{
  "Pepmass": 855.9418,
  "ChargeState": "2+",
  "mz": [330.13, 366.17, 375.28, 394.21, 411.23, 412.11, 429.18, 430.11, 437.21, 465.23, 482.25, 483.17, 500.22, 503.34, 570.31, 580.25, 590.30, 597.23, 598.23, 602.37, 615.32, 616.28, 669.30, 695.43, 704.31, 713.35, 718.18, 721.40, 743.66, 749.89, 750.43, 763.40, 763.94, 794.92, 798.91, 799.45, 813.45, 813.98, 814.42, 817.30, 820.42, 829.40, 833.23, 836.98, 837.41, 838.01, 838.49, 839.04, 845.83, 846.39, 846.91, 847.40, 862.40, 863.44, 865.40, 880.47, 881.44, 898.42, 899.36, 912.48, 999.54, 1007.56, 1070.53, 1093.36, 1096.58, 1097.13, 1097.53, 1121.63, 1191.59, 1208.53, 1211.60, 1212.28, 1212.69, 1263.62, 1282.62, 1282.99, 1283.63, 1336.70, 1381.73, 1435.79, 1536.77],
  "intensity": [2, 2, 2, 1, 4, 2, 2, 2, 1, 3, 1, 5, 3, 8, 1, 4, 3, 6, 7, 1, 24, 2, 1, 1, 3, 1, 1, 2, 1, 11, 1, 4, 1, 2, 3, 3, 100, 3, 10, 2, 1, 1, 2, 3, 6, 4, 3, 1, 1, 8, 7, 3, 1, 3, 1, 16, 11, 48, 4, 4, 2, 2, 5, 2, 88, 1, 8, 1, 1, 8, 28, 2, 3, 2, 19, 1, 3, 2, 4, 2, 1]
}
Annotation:
- 503.34: y4
- 602.37: y5 +V
- 813.45: y7 +PN
- 912.48: y8 +V
- 999.54: y9 +S
- 1096.58: y10 +P
- 1211.60: y11 +D
- 1282.62: y12 +A
- 1381.73: y13 +V
- 763.40: y15++ +GS
- 798.91: y16++ +A
- 500.22: b6
- 615.32: b7 +D
- 898.42: b10 +PSV
- 1208.53: b13 +PNV
- 1435.79: b15 +QV
- 1536.77: b16 +T
- 411.23: b5-H2O
- 483.17: b6-NH3
- 597.23: b7-H2O
- 598.23: b7-NH3
- 880.47: b10-H2O
- 846.91: p-H2O++
- 616.28: b7 iso1
- 881.44: b10-H2O iso1
- 899.36: b10 iso1
Proposed peptides:
1. NAGSVADPSVPNVQVTR (prob. 99%)
Chemical formula: C71H119N23O26; Theoretical neutral mass: 1709.8697 Da; Precursor mass error: -0.4 ppm; Explained intensity: 75%; Cleavages seen: 13 of 16; Neutral mass: 1709.869 Da

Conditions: Adult wild-type Medaka were either sham-exposed or acutely exposed to 0.5 Gy of caesium-137 gamma radiation, then dissected 24 h later into carcasses, organs and intestines. Tissue proteomes were compared by SDS-PAGE lane fractionation, in-gel tryptic digestion and LC-MS/MS to find radiation-responsive proteins. The proteins underwent trypsin digestion. Fragment masses are of low resolution, good to about 0.5 m/z.